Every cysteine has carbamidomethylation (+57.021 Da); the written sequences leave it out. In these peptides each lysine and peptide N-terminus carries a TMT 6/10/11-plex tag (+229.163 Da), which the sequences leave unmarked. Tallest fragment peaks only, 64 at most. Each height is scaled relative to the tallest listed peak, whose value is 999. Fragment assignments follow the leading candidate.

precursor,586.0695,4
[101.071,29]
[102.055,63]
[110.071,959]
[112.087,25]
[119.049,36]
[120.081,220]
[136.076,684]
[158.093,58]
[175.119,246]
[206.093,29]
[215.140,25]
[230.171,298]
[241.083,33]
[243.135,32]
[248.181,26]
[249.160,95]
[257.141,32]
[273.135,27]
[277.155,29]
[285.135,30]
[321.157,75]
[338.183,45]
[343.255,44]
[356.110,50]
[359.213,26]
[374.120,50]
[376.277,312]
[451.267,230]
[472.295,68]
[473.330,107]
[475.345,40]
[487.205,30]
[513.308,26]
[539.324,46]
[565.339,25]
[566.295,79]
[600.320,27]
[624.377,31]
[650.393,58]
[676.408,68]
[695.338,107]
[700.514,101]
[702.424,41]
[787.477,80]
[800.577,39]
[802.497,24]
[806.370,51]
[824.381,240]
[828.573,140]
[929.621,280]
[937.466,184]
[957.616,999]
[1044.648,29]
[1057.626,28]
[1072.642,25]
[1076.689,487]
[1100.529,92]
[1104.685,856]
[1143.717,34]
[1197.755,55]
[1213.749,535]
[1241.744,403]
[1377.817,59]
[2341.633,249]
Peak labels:
- y_1, 175.119
- y_2, 338.183
- y_3, 451.267
- y_4, 566.295
- y_5, 695.338
- y_6, 824.381
- y_7, 937.466
- y_8, 1100.529
- b_1, 343.255
- b_2, 700.514
- b_3, 828.573
- b_4, 957.616
- b_5, 1104.685
- b_6, 1241.744
- y_1-NH3, 158.093
- y_2-NH3, 321.157
- y_6-H2O, 806.370
- a_3, 800.577
- a_4, 929.621
- a_5, 1076.689
- a_6, 1213.749
- int. IE-CO, 215.140
- int. IE, 243.135
- int. YI-CO, 249.160
- int. FH-CO, 257.141
- int. YI, 277.155
- int. FH, 285.135
- int. EED-H2O, 356.110
- int. EED, 374.120
- int. IEED, 487.205
- immonium Q, 101.071
- immonium E, 102.055
- immonium H, 110.071
- immonium R-NH3, 112.087
- immonium F, 120.081
- immonium Y, 136.076
- intact tag, 230.171
Peptide: LKQEFHYIEEDLYR
Match probability: 99%
Other candidates: nothing close
PTMs: only the fixed ones
Formula: C103[13C]8H167N23[15N]2O30
Explained intensity: 83%
Protein: Golgin subfamily A member 5 (GOLGA5, Q8TBA6)
Position in protein: 538-551
Species: Homo sapiens
Stretches of unproven order: none

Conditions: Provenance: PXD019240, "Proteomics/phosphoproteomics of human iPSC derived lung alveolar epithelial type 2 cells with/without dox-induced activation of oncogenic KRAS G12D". This one is from Homo sapiens. Sample details: strain: iPSC line with NKX2-1 GFP and SFTPC tdTomato reporters; material: iPSC-derived alveolar epithelial type 2 cells; genotype: doxycycline-inducible KRAS G12D in AAVS1; extract: whole proteome; tmt mix: doxycycline vs vehicle. The protein sample was treated with trypsin for digestion. Mass spectrometer used: Q Exactive HF-X. Multiply charged fragments may be listed at their singly charged m/z, since the data were charge-deconvoluted.